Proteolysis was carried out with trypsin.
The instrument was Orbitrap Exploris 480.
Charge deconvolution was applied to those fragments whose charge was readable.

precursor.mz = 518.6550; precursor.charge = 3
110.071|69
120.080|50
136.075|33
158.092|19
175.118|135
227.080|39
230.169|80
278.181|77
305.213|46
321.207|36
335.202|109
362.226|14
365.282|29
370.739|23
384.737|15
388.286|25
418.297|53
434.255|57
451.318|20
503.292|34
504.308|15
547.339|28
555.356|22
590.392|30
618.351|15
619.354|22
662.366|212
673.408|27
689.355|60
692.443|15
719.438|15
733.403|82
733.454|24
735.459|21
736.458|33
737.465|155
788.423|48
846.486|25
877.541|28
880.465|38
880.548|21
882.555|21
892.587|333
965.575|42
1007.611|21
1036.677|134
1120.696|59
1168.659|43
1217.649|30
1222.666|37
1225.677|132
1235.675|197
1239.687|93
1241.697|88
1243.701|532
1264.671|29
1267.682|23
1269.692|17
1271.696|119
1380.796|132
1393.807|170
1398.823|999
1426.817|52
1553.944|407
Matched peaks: 175.118: y1 +R, 892.587: y5, 1007.611: y6 +D, 504.308: y6++, 1120.696: y7 +L, 434.255: b1 +[TMTpro]-E, 547.339: b2 +L, 662.366: b3 +D, 733.403: b4 +A, 846.486: b5 +L, 158.092: y1-NH3, 590.392: y2-NH3, 1553.944: precursor, 305.213: cleaved tag
Match: [TMTpro]-ELDALTK[TMTpro]R
Match confidence: 0.99
Other contenders: none close
Mods: a TMTpro tag on the N-terminus and a TMTpro tag on K7
Molecular formula: C56[13C]14H122N14[15N]4O20
Backbone bonds with an ion: 6 of 7
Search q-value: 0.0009
Observed mass: 1552.943 Da
Residues whose order the peaks leave open: T6-K7